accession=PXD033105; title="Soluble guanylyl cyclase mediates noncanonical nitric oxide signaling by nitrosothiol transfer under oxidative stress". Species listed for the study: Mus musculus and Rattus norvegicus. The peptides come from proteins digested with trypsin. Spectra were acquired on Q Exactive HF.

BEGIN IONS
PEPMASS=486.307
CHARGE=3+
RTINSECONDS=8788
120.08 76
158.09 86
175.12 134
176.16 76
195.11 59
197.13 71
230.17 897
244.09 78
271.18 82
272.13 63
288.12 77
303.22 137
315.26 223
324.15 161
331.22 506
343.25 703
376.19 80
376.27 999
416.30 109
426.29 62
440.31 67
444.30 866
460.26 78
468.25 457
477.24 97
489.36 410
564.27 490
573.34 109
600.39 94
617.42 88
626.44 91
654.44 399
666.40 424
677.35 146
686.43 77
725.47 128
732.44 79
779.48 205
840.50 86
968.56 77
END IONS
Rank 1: (+229.16)-TLPLADQIK(+229.16)
P(correct): 99%
Modifications: a TMT 6/10/11-plex tag on the N-terminus and a TMT 6/10/11-plex tag on K9
Elemental formula: C61[13C]8H119N13[15N]2O18
Monoisotopic mass: 1455.9067 Da
Matched intensity: 56%
Cleavages seen: 7 of 8
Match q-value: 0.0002
Order taken from the database: P3-L4
Annotated peaks: intact tag = 230.17, int. DQ = 244.09, a1 = 303.22, b1 = 331.22, y1 = 376.27, a2 = 416.30, b2-H2O = 426.29, b2 = 444.30, y2 = 489.36, y3-NH3 = 600.39, y3 = 617.42, a4 = 626.44, b4 = 654.44, b5 = 725.47, y4 = 732.44, b6 = 840.50, b7 = 968.56